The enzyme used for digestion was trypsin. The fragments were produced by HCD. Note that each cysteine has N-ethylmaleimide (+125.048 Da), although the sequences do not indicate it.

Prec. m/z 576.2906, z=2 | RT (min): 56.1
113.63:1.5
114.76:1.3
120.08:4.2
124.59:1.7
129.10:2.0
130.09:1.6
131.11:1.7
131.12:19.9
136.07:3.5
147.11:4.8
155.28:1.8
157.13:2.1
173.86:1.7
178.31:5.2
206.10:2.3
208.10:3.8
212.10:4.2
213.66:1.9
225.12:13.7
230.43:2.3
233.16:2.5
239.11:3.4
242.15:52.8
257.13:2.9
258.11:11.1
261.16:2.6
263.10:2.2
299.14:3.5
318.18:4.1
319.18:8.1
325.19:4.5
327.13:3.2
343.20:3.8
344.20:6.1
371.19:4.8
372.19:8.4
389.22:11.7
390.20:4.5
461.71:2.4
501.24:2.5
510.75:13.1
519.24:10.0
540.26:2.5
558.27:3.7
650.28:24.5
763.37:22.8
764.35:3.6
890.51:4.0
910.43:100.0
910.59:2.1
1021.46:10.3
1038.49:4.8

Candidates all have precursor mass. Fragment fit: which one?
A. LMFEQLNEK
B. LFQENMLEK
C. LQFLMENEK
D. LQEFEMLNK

LQFLMENEK, choice C.

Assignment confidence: firm
Identified fragments: y7 at 910.43; b2 at 242.15; y5 at 650.28; y6 at 763.37; b2-NH3 at 225.12; y8-H2O(2+) at 510.75; b3 at 389.22; y8-NH3 at 1021.46; y4 at 519.24; b3-NH3 at 372.19; y8 at 1038.49; y1 at 147.11; y3 at 390.20; F immonium at 120.08; int(FL) at 261.16; y4-H2O at 501.24; int(FL-CO) at 233.16; y1-H2O at 129.10; y1-NH3 at 130.09